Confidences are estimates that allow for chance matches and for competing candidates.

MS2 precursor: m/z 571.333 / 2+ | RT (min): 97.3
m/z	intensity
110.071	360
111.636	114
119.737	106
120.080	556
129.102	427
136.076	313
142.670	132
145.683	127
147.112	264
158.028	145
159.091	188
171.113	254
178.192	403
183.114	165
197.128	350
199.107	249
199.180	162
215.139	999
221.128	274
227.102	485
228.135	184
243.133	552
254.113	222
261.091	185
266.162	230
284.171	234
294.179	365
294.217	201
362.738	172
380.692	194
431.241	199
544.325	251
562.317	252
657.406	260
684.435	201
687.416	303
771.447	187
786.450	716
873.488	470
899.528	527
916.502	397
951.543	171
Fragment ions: y1 (147.112), y2 (284.171), y3 (431.241), y4 (544.325), y5 (657.406), y6 (786.450), y7 (899.528), b2 (243.133), y1-18 (129.102), y2-18 (266.162), a2 (215.139), immonium H (110.071), immonium F (120.080)
Peptide call: EIIELLFHK (confidence 0.99)
PTMs: none
Formula: C55H88N12O14
Share of listed intensity explained: 44%
Cleavages seen: 7 of 8
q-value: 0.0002
From protein: Guanine nucleotide exchange factor VAV2 (VAV2, P52735)
Protein's organism: Homo sapiens
Neutral mass: 1140.651 Da
Residues whose order the peaks leave open: E1-I2

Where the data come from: Organism: Homo sapiens. The sample: material: retinal pigment epithelium, organelle-enriched fraction; clinical group: no AMD (Minnesota Grading System stage 1). Proteins were subjected to digestion with trypsin. Instrument: Orbitrap Fusion Lumos.